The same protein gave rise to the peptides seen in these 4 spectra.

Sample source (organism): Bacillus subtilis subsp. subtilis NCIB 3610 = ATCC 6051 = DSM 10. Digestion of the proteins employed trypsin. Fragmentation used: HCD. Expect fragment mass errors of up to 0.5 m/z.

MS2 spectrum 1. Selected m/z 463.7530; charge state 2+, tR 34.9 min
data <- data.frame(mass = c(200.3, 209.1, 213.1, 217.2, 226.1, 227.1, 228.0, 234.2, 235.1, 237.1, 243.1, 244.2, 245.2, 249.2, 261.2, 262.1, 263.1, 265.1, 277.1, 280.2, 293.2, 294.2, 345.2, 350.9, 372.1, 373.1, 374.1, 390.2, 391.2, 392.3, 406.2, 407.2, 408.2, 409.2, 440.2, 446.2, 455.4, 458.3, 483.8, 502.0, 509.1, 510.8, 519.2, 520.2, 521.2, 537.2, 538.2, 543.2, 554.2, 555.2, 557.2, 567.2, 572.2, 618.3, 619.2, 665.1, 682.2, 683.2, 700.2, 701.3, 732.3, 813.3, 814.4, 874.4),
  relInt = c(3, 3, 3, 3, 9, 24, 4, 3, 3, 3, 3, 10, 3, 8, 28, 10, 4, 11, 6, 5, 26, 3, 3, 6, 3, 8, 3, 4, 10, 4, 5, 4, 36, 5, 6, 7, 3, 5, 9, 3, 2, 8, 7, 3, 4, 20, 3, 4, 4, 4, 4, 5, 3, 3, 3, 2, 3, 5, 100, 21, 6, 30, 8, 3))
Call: LLYEFNK 99%
Peaks accounted for: [(700.2, "y5"), (408.2, "y3"), (813.3, "y6"), (261.2, "y2"), (227.1, "b2"), (701.3, "y5 isotope"), (537.2, "y4"), (391.2, "y3-NH3"), (814.4, "y6 isotope"), (409.2, "y3 isotope"), (683.2, "y5-NH3"), (392.3, "y3-NH3 isotope"), (243.1, "y2-H2O"), (209.1, "b2-H2O"), (538.2, "y4 isotope"), (372.1, "b3-H2O")]

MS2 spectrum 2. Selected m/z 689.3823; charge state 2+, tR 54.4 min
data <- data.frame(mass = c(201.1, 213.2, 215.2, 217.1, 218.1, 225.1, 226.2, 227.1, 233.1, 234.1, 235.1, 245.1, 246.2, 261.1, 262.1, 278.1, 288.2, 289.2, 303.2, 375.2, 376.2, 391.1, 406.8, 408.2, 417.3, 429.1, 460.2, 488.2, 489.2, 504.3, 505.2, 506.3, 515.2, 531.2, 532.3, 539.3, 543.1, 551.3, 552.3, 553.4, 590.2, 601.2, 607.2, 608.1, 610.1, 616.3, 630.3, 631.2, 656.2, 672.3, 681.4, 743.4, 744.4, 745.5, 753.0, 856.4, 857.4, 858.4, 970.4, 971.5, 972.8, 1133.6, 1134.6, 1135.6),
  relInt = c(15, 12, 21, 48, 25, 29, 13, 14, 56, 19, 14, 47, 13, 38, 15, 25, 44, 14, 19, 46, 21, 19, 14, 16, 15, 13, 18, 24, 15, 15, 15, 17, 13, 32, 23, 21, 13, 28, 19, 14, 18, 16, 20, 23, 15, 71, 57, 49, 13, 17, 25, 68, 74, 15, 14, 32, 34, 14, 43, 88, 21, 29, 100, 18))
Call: FPYNLLVNELR 99%
Peaks accounted for: [(616.3, "y10++"), (743.4, "y6"), (630.3, "y5"), (217.1, "a2"), (245.1, "b2"), (288.2, "y2"), (970.4, "y8"), (856.4, "y7"), (531.2, "y4"), (1133.6, "y9"), (408.2, "b3"), (505.2, "b4-NH3"), (417.3, "y3"), (227.1, "b2-H2O")]

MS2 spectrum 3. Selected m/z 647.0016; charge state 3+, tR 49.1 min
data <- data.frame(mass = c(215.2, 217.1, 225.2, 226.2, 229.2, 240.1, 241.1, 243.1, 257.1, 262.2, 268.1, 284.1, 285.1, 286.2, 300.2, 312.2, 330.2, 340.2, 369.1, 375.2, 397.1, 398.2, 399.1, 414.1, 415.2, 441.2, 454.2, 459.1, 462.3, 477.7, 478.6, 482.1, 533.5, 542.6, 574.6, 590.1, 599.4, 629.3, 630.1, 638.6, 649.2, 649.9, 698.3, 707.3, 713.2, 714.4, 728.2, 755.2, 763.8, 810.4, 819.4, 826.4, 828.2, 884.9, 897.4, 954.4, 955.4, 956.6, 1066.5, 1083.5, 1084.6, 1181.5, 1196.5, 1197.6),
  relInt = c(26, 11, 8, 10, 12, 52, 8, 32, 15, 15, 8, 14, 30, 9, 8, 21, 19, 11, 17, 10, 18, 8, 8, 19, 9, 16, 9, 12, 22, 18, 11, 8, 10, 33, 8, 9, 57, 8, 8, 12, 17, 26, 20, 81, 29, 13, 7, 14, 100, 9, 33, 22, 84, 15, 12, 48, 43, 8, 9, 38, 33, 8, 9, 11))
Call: GNIELDTLEGALNHSISR 99%
Peaks accounted for: [(763.8, "y14++"), (828.2, "y15++"), (707.3, "y13++"), (599.4, "y5"), (954.4, "y9"), (1083.5, "y10"), (542.6, "y10++"), (1084.6, "y10 isotope"), (285.1, "b3"), (713.2, "y6"), (462.3, "y4"), (826.4, "y7"), (414.1, "b4"), (477.7, "y9++"), (397.1, "b4-NH3"), (649.2, "y12++"), (884.9, "y16++"), (262.2, "y2"), (257.1, "a3"), (714.4, "y6 isotope"), (897.4, "y8"), (375.2, "y3"), (1196.5, "y11"), (268.1, "b3-NH3"), (300.2, "y5++")]

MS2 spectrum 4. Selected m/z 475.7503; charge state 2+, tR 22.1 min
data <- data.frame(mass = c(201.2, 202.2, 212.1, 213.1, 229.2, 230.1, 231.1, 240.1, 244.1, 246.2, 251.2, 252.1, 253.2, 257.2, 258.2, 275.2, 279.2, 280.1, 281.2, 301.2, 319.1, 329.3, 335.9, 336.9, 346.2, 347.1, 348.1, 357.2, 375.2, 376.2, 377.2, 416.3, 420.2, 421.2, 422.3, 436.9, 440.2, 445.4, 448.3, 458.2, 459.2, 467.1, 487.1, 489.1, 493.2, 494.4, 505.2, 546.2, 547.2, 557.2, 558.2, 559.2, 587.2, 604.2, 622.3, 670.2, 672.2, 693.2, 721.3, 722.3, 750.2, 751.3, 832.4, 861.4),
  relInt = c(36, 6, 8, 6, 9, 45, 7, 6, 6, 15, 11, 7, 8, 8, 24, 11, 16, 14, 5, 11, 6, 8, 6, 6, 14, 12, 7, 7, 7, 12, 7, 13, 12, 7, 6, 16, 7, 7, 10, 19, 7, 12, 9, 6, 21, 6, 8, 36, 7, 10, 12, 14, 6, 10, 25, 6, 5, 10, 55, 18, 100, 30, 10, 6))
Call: TQVEFAQK 99%
Peaks accounted for: [(721.3, "y6"), (230.1, "b2"), (622.3, "y5"), (493.2, "y4"), (458.2, "b4"), (722.3, "y6 isotope"), (346.2, "y3"), (301.2, "a3"), (275.2, "y2"), (604.2, "y5-H2O"), (832.4, "y7-NH3"), (212.1, "b2-H2O"), (257.2, "y2-H2O"), (440.2, "b4-H2O"), (459.2, "b4 isotope"), (587.2, "b5-H2O")]

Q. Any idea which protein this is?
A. Plipastatin synthase subunit A (ppsA, P39845).